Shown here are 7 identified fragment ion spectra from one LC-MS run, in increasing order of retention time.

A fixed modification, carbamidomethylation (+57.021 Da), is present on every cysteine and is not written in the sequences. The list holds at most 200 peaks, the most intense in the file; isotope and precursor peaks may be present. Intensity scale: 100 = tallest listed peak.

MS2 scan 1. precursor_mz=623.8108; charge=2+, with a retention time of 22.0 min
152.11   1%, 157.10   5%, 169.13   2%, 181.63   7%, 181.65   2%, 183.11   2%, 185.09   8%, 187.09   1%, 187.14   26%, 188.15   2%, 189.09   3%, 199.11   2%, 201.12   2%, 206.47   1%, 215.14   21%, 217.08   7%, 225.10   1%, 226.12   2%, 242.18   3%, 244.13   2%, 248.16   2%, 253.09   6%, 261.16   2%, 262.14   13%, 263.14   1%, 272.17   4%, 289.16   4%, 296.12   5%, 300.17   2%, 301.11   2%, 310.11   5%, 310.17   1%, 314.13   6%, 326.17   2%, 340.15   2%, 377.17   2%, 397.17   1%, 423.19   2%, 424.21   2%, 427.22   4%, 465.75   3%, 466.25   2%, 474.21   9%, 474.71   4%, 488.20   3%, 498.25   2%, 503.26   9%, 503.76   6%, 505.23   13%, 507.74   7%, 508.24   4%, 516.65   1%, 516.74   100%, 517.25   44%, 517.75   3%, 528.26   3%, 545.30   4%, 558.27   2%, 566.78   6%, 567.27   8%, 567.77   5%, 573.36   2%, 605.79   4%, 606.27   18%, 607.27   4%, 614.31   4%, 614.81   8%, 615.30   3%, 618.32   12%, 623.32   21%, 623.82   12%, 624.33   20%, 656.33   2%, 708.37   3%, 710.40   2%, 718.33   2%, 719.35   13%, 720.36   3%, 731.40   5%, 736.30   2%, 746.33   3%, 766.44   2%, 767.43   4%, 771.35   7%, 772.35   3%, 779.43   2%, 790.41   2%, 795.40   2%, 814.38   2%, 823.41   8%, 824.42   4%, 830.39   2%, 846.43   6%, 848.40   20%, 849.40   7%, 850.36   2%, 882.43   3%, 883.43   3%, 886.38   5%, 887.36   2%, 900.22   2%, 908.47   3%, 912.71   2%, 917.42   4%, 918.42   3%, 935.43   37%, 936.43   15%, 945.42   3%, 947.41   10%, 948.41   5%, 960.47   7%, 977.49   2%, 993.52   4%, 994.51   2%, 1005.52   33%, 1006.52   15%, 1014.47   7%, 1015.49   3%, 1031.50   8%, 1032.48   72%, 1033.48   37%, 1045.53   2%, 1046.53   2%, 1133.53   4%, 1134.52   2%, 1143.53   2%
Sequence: ITPSELTQDDK (0.99)
Fragment annotation:
157.10 → PS-CO internal
185.09 → PS internal
187.14 → a2
188.15 → a2 isotope
189.09 → SE-CO internal
199.11 → TP internal
215.14 → b2
217.08 → SE internal
244.13 → y2-H2O
262.14 → y2
296.12 → PSE-H2O internal
314.13 → PSE internal
377.17 → y3
427.22 → PSEL internal
488.20 → y4-NH3
507.74 → y9-H2O++
508.24 → y9-H2O++ isotope
516.74 → y9++
517.25 → y9++ isotope
517.75 → y9++ 2nd isotope
528.26 → b5
558.27 → y10-H2O++
567.27 → y10++
567.77 → y10++ isotope
606.27 → y5
607.27 → y5 isotope
614.81 → parent-H2O++
615.30 → parent-H2O++ isotope
719.35 → y6
720.36 → y6 isotope
830.39 → y7-H2O
848.40 → y7
849.40 → y7 isotope
917.42 → y8-H2O
918.42 → y8-H2O isotope
935.43 → y8
936.43 → y8 isotope
1014.47 → y9-H2O
1032.48 → y9
1033.48 → y9 isotope
1133.53 → y10
Another precursor seems to contribute: DHGLPVEYSTK (2+, m/z 623.31): y2 248.16, b2 253.09, b3 310.11, b4 423.19, y4 498.25, y7 823.41, y9 993.52

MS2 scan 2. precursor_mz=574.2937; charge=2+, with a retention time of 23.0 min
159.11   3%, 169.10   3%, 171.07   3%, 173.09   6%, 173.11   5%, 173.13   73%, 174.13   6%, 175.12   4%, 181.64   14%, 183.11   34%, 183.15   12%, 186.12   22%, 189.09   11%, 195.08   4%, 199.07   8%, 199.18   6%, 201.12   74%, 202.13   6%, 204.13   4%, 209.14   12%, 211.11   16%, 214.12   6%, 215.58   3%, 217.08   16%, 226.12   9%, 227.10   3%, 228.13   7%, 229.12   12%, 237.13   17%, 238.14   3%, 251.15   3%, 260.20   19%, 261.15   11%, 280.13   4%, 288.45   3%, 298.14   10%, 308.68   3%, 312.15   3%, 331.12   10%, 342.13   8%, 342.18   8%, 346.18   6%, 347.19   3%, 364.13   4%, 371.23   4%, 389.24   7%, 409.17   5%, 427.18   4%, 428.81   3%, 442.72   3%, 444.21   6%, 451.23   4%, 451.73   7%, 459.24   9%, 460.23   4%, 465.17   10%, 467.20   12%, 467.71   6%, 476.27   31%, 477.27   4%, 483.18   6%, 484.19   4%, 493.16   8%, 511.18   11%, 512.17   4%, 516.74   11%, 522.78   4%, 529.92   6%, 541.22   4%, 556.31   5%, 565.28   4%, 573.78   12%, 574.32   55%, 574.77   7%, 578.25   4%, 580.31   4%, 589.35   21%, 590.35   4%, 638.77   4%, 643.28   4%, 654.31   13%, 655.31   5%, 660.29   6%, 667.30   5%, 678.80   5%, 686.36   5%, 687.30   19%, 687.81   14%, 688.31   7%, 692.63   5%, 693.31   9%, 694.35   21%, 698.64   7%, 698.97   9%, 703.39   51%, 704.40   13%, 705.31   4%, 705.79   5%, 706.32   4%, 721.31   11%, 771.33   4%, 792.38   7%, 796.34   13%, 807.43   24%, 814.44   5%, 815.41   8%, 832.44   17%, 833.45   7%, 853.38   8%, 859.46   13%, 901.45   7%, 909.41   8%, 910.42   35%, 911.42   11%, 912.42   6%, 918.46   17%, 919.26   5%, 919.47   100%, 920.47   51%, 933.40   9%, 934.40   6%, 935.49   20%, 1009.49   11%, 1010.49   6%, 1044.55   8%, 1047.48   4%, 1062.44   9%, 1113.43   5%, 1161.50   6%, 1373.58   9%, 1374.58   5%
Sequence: EVSENLSEIK (0.99)
Fragment annotation:
201.12 → a2
202.13 → a2 isotope
211.11 → b2-H2O
229.12 → b2
260.20 → y2
298.14 → b3-H2O
331.12 → SEN internal
371.23 → y3-H2O
389.24 → y3
427.18 → b4-H2O
444.21 → SENL internal
451.23 → y8-H2O++
451.73 → y8-NH3++
459.24 → y4-NH3
460.23 → y8++
476.27 → y4
477.27 → y4 isotope
541.22 → b5-H2O
565.28 → parent-H2O++
589.35 → y5
590.35 → y5 isotope
654.31 → b6-H2O
655.31 → b6-H2O isotope
686.36 → y6-NH3
703.39 → y6
704.40 → y6 isotope
815.41 → y7-NH3
832.44 → y7
833.45 → y7 isotope
901.45 → y8-H2O
919.47 → y8
920.47 → y8 isotope
Another precursor seems to contribute: NVQINGTQFK (2+, m/z 574.80): b2 214.12, b3 342.18, y5 580.31, y6 694.35, y7 807.43, y8 935.49

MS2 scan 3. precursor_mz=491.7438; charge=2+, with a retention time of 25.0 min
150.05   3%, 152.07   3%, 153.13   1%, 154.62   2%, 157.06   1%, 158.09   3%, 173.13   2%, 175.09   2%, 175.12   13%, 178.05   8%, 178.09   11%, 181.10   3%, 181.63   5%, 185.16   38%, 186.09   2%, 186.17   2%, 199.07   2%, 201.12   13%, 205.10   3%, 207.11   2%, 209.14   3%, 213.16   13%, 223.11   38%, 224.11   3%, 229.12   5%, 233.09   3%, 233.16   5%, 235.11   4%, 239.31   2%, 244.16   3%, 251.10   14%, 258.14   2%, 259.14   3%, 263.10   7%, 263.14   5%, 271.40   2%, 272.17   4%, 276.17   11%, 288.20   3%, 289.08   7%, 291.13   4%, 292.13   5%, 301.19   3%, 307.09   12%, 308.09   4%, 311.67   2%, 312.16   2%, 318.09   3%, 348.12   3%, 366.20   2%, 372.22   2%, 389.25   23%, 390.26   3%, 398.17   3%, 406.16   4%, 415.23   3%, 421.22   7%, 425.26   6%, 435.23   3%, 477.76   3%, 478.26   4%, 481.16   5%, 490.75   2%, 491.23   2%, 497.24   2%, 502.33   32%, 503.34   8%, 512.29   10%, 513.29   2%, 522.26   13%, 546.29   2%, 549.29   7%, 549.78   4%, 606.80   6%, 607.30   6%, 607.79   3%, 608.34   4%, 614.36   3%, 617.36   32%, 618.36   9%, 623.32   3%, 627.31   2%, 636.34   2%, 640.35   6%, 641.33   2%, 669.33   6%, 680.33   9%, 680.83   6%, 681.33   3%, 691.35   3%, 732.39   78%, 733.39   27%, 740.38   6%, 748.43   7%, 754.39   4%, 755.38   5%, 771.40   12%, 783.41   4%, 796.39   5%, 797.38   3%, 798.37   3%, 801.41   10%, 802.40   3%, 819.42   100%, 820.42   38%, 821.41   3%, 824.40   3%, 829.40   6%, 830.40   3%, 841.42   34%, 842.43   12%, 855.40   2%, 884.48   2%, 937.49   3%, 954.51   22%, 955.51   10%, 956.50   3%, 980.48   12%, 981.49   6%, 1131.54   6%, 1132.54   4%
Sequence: YSDDILTR (0.99)
Fragment annotation:
158.09 → y1-NH3
175.12 → y1
201.12 → DI-CO internal
223.11 → a2
224.11 → a2 isotope
229.12 → DI internal
233.09 → b2-H2O
251.10 → b2
259.14 → y2-NH3
276.17 → y2
318.09 → SDD internal
348.12 → b3-H2O
372.22 → y3-NH3
389.25 → y3
390.26 → y3 isotope
481.16 → b4
502.33 → y4
503.34 → y4 isotope
617.36 → y5
618.36 → y5 isotope
732.39 → y6
733.39 → y6 isotope
801.41 → y7-H2O
819.42 → y7
820.42 → y7 isotope

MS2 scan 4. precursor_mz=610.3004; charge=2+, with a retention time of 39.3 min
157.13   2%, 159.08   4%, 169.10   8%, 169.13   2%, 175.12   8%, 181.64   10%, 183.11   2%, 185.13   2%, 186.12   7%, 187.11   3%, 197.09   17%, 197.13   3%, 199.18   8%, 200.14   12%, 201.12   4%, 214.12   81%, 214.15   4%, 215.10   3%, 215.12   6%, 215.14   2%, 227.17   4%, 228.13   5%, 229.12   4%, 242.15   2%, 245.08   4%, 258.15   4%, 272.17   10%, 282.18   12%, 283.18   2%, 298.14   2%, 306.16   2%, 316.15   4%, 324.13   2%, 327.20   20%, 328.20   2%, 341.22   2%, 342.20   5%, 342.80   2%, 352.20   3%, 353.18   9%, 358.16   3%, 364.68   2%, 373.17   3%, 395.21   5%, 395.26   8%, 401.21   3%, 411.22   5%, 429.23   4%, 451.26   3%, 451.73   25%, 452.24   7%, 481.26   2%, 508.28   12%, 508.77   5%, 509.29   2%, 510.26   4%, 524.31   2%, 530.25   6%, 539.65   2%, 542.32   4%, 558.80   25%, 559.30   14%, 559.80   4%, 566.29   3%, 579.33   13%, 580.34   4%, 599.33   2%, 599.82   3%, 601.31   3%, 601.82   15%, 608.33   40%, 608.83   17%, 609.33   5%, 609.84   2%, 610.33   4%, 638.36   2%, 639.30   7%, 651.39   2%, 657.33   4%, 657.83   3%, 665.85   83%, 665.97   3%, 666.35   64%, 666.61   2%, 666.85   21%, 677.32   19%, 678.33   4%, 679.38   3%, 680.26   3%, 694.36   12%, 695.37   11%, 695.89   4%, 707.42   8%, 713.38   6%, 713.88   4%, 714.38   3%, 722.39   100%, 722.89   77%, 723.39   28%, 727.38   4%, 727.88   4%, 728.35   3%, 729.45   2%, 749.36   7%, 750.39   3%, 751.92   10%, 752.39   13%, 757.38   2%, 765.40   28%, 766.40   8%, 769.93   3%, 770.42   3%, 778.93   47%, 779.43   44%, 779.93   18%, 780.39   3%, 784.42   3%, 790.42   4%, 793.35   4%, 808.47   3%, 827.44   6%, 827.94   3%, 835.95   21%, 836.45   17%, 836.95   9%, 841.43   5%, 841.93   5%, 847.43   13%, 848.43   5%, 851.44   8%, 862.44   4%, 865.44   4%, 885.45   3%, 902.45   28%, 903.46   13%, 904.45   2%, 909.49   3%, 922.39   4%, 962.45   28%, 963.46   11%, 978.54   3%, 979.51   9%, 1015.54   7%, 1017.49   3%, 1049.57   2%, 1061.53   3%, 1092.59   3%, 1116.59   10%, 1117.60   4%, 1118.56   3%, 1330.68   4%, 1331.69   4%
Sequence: TGVDGLFEEPR (0.90)
Fragment annotation:
159.08 → b2
175.12 → y1
258.15 → b3
272.17 → y2
373.17 → b4
401.21 → y3
530.25 → y4
677.32 → y5
678.33 → y5 isotope
790.42 → y6
847.43 → y7
848.43 → y7 isotope
962.45 → y8
963.46 → y8 isotope
1061.53 → y9
1118.56 → y10

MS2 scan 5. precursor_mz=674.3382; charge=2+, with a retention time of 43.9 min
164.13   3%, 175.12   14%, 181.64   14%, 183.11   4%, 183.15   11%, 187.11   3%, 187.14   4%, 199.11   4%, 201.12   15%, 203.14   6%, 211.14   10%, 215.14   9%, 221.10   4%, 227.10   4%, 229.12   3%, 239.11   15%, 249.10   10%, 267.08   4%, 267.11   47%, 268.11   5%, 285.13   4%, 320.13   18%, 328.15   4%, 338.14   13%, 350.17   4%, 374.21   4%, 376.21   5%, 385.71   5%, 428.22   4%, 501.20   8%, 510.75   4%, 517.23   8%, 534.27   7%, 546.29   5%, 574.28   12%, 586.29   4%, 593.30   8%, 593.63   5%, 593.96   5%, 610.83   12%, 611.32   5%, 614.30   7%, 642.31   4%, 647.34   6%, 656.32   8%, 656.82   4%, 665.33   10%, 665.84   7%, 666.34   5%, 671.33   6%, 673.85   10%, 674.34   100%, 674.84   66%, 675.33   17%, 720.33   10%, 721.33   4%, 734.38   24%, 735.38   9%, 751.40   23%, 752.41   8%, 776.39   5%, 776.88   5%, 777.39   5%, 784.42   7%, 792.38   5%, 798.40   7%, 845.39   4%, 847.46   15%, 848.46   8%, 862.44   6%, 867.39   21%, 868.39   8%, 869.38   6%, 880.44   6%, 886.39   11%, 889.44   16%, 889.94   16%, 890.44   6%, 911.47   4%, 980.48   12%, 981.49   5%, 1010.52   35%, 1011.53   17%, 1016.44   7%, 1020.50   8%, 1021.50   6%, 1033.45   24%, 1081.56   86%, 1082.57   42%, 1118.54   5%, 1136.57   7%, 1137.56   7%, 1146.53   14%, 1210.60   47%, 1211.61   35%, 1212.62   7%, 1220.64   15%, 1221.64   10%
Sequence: HEAYLSILMDR (0.99)
Fragment annotation:
175.12 → y1
183.11 → LS-H2O internal
201.12 → LS internal
239.11 → a2
249.10 → b2-H2O
267.11 → b2
268.11 → b2 isotope
320.13 → b3-H2O
338.14 → b3
501.20 → b4
534.27 → y4
665.33 → parent-H2O++
665.84 → parent-H2O++ isotope
666.34 → parent-H2O++ 2nd isotope
674.34 → parent++
674.84 → parent++ isotope
734.38 → y6
735.38 → y6 isotope
847.46 → y7
848.46 → y7 isotope
1010.52 → y8
1011.53 → y8 isotope
1081.56 → y9
1082.57 → y9 isotope
1210.60 → y10
1211.61 → y10 isotope
1212.62 → y10 2nd isotope

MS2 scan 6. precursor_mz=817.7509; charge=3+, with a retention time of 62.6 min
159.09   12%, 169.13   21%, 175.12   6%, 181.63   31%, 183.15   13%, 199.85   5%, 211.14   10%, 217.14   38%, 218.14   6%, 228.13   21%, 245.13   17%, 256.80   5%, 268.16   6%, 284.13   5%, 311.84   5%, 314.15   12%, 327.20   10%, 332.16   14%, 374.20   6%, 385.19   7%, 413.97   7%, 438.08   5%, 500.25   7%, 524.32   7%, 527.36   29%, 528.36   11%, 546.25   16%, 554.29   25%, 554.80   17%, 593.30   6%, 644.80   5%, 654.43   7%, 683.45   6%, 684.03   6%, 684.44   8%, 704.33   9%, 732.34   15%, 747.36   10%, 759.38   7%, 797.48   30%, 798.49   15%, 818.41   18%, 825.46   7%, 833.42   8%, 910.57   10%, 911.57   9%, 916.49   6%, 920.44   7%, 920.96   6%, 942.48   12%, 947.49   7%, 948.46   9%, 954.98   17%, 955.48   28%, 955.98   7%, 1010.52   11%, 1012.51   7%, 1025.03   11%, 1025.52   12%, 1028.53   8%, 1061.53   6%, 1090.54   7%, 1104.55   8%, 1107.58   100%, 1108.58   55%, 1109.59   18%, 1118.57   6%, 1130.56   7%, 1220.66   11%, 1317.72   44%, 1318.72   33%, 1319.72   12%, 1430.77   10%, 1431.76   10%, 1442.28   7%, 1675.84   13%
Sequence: IMSAPLYGDWPIPWNWHIVR (0.99)
Fragment annotation:
159.09 → immonium W
175.12 → y1
183.15 → PL-CO internal
211.14 → PL internal
217.14 → a2
218.14 → a2 isotope
245.13 → b2
314.15 → b3-H2O
332.16 → b3
374.20 → PLY internal
385.19 → b4-H2O
500.25 → b5
524.32 → y4
546.25 → PLYGD internal
554.29 → y8++
554.80 → y8++ isotope
732.34 → PLYGDW internal
833.42 → b8
920.44 → a9
948.46 → b9
1010.52 → y7
1025.03 → y16++
1090.54 → y8-NH3
1107.58 → y8
1108.58 → y8 isotope
1109.59 → y8 2nd isotope
1130.56 → b19-NH3++
1220.66 → y9
1317.72 → y10
1318.72 → y10 isotope
1319.72 → y10 2nd isotope
1675.84 → y13

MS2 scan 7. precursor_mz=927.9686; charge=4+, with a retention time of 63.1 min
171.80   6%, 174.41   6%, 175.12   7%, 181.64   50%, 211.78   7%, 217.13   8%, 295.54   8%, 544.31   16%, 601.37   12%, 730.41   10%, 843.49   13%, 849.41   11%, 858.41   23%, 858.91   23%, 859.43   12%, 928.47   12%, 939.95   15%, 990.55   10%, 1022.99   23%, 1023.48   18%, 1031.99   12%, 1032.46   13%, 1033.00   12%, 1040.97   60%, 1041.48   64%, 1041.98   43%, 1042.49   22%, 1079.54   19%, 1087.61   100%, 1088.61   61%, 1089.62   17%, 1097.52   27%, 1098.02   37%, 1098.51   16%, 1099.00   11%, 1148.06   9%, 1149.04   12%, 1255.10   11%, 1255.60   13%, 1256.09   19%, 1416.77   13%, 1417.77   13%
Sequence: DWNVIVNHHLQNSSAYSDLVTDLPFLELEIAR (0.90)
Fragment annotation:
175.12 → y1
544.31 → y9++
601.37 → y5
730.41 → y6
843.49 → y7
849.41 → b15-H2O++
858.41 → b15++
858.91 → b15++ isotope
939.95 → b16++
1032.46 → b18-NH3++
1040.97 → b18++
1041.48 → b18++ isotope
1041.98 → b18++ 2nd isotope
1042.49 → b18++ 3rd isotope
1087.61 → y9
1088.61 → y9 isotope
1089.62 → y9 2nd isotope
1097.52 → b19++
1098.02 → b19++ isotope
1416.77 → y12
1417.77 → y12 isotope

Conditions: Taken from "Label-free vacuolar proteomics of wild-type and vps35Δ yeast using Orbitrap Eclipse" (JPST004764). Derived from Saccharomyces cerevisiae. The sample: strain: BY4741; material: isolated vacuoles; genotype: vps35 deletion; time: stationary phase. Proteins were subjected to digestion with trypsin. Spectra from Orbitrap Eclipse, fragmentation method HCD.